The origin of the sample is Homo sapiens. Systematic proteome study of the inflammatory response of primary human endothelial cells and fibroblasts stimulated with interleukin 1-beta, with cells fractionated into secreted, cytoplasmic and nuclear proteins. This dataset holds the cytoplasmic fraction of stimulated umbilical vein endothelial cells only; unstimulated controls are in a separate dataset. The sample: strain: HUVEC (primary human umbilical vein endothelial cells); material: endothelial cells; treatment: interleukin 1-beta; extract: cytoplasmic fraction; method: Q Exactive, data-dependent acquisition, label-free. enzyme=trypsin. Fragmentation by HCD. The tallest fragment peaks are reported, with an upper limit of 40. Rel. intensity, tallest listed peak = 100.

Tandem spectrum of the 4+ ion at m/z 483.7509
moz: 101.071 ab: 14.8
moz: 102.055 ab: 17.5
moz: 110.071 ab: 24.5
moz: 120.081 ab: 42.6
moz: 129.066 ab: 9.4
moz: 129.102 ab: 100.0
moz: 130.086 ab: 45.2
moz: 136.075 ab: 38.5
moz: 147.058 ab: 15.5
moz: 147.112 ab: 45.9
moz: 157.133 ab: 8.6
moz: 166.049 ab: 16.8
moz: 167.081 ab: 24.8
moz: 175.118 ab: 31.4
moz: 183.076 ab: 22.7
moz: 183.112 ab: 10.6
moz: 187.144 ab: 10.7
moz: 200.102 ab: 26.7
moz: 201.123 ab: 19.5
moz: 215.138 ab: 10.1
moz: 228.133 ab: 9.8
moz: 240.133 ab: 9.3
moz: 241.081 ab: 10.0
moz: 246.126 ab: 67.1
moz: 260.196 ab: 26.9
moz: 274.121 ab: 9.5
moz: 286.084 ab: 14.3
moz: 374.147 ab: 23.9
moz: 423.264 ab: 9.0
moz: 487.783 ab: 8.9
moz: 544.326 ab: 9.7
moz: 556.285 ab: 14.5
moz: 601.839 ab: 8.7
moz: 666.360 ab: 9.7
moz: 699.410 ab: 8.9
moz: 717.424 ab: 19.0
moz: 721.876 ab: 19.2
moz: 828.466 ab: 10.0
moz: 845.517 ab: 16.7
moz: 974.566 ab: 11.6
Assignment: [+43.0058]-AQMVQEDLEKTRAELK
Confidence: very strong, 99%
Close rivals: none in contention
PTMs: carbamylation on the N-terminus | Molecular formula: C80H138N24O29S | Monoisotopic mass: 1930.9782 Da | Error: -1.9 ppm | Explained intensity: 46% | From protein: Moesin (MSN, P26038) | Neutral mass: 1930.974 Da | Residues the ladder does not order: A1-M3, V4-Q5, T11-E14
Ion assignments: 101.071 imm. Q; 102.055 imm. E; 129.102 y1-H2O; 130.086 y1-NH3; 147.112 y1; 260.196 y2; 374.147 b3; 423.264 y7²⁺; 487.783 y8²⁺; 544.326 y9²⁺; 601.839 y10²⁺; 666.360 y11²⁺; 699.410 y6-H2O; 717.424 y6; 721.876 y12-NH3²⁺; 845.517 y7; 974.566 y8